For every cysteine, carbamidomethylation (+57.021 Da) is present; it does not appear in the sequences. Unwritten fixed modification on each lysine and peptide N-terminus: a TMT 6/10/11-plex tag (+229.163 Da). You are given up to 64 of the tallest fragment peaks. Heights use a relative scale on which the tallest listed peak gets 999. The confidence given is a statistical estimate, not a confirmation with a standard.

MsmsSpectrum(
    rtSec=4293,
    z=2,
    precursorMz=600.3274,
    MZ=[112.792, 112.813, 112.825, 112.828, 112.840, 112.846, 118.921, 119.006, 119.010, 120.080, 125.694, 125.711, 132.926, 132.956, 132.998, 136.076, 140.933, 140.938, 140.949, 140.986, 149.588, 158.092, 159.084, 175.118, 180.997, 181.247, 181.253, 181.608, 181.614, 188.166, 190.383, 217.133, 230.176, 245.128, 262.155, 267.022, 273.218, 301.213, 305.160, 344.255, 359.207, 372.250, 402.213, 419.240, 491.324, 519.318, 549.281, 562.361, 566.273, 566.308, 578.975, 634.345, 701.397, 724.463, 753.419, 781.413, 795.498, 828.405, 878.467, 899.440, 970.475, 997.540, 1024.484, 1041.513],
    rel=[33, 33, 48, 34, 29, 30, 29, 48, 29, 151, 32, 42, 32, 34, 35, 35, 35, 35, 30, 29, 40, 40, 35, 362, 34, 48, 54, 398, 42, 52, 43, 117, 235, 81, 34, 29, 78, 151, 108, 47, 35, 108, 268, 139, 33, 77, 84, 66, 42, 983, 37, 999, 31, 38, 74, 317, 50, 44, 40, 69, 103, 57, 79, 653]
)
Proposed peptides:
1. AAFDFPFR (almost certain, 99%)
Modifications: only the fixed ones
Error: +5.4 ppm
Explained intensity: 60%
From protein: Large ribosomal subunit protein uL5 (rplE, P62401)
Organism: Escherichia coli
Measured neutral mass: 1198.640 Da
Termini: one end was not made by the enzyme
Order not fixed by the main ion series: none
Annotation: 120.080 is Imm-F | 158.092 is y1-NH3 | 175.118 is y1 | 217.133 is int FP-CO | 245.128 is int FP | 273.218 is a1 | 301.213 is b1 | 305.160 is y2-NH3 | 344.255 is a2 | 372.250 is b2 | 402.213 is y3-NH3 | 419.240 is y3 | 491.324 is a3 | 519.318 is b3 | 549.281 is y4-NH3 | 566.308 is y4 | 634.345 is b4 | 753.419 is a5 | 781.413 is b5 | 828.405 is y6 | 878.467 is b6 | 899.440 is y7

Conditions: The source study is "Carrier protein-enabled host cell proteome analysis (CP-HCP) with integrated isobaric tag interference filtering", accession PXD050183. Organism(s): Escherichia coli. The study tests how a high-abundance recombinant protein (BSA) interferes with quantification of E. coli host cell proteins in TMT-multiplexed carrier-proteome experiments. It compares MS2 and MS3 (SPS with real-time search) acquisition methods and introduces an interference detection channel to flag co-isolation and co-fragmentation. The sample: strain: DH5-alpha; material: cell lysate digest; medium: LB broth. Proteolytic enzyme: trypsin. For these measurements the instrument was Orbitrap Fusion and fragmentation was done by HCD.